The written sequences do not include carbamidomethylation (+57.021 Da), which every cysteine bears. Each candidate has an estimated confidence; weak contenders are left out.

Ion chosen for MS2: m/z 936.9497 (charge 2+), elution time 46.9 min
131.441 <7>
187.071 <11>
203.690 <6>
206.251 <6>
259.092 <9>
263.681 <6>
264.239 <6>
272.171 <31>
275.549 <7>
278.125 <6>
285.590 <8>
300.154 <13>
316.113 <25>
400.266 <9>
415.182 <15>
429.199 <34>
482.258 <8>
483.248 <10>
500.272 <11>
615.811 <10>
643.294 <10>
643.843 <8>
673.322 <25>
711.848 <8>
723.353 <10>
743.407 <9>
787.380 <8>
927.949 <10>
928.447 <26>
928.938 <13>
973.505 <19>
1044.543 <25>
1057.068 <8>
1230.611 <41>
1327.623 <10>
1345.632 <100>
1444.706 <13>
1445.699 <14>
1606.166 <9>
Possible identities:
- LGEEVN(deam)GEATESQQKPR	99%
Elemental formula: C76H125N23O32
Backbone bonds with an ion: 9 of 16
Residues whose order the peaks leave open: L1-E3, G7-E8, T10-E11, S12-Q14, P16-R17
What each peak is:
272.17  y2
400.27  y3
743.41  y6
973.51  y8
1044.54  y9
1230.61  y11
615.81  y11++
1345.63  y12
673.32  y12++
1444.71  y13
787.38  y14++
300.15  b3
429.20  b4
643.29  b6
1327.62  y12-H2O
927.95  p-H2O++
928.45  p-NH3++
187.07  int GE
259.09  int EE
316.11  int GEE
415.18  int GEEV
1445.70  y13 isotope

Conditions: The study's record names Homo sapiens and Mus musculus. Digest: trypsin. The instrument used was Q Exactive.